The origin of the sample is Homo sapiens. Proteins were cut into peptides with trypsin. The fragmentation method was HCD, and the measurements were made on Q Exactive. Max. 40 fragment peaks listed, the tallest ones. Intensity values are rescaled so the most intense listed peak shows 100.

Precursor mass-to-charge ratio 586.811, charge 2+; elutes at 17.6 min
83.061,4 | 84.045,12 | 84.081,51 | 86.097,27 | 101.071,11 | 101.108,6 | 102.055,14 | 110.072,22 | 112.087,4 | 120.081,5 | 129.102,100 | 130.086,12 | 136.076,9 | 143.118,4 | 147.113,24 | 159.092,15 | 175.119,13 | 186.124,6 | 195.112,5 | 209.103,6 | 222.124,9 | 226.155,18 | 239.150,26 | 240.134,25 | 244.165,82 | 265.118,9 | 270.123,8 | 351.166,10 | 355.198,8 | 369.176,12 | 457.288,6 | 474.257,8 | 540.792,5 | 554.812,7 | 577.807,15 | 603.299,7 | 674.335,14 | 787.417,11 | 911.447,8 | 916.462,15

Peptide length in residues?
10 amino acid residues.

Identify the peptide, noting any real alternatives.
QKELAETEPK - 99%

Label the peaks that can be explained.
y1-H2O	129.102
y2	244.165
imm(K-NH3)	84.081
imm(L/I)	86.097
b2-H2O	239.150
b2-NH3	240.134
y1	147.113
y2-H2O	226.155
precursor-H2O++	577.807
y8	916.462
y6	674.335
imm(E)	102.055
imm(E-H2O)	84.045
b3-NH3	369.176
y1-NH3	130.086
y7	787.417
a1	101.071
y4	474.257
y3-H2O	355.198
b8-H2O	911.447
y5	603.299
imm(K)	101.108

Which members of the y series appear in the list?
y1, y2, y4, y5, y6, y7 and y8.